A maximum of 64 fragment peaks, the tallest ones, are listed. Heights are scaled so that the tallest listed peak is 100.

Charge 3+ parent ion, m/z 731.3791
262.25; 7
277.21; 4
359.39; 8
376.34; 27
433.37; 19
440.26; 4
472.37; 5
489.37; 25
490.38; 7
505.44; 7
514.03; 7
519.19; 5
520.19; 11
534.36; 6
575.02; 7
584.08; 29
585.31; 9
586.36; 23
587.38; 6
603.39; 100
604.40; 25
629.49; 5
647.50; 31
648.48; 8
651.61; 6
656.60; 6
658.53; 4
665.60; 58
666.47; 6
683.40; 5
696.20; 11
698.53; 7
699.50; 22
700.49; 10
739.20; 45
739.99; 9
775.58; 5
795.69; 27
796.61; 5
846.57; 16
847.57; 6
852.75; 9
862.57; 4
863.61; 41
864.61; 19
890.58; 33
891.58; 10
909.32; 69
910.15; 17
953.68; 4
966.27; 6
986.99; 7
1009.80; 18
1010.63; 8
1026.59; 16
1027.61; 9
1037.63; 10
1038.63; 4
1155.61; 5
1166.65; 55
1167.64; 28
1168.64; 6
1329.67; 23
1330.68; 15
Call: (+304.21)-QTIAGDFEYFLNLNSR
ID confidence: 0.99
Mods: an iTRAQ 8-plex tag on the N-terminus
Elemental formula: C92[13C]7H150N25[15N]O30
Cleavages seen: 14 of 15
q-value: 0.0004
From protein: Cullin-3 (Cul3, B5DF89)
Order not fixed by the main ion series: A4-G5
Labelled peaks: 262.25: y2+, 376.34: y3+, 433.37: b1+, 472.37: y4-NH3+, 489.37: y4+, 490.38: y4+ 13C, 514.03: y8++, 534.36: b2+, 575.02: b8-H2O++, 584.08: b8++, 586.36: y5-NH3+, 587.38: y5-NH3+ 13C, 603.39: y5+, 604.40: y5+ 13C, 629.49: b3-H2O+, 647.50: b3+, 648.48: b3+ 13C, 656.60: b9-H2O++, 665.60: b9++, 698.53: y6-H2O+, 699.50: y6-NH3+, 739.20: b10++, 775.58: b5+, 795.69: b11++, 846.57: y7-NH3+, 847.57: y7-NH3+ 13C, 852.75: b12++, 862.57: a6+, 863.61: y7+, 864.61: y7+ 13C, 890.58: b6+, 891.58: b6+ 13C, 909.32: b13++, 966.27: b14++, 1009.80: b15++, 1026.59: y8+, 1027.61: y8+ 13C, 1037.63: b7+, 1038.63: b7+ 13C, 1155.61: y9+, 1166.65: b8+, 1167.64: b8+ 13C, 1329.67: b9+, 1330.68: b9+ 13C

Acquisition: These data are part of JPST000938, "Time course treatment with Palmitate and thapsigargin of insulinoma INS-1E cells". The biological material was derived from Rattus rattus. Experimental condition: material: INS-1E insulinoma cells; strain: INS-1E. Enzymatic digestion was performed using trypsin. The measurements used LTQ Orbitrap Velos as the mass spectrometer and CID for fragmentation. Fragment m/z values are accurate only to about 0.5.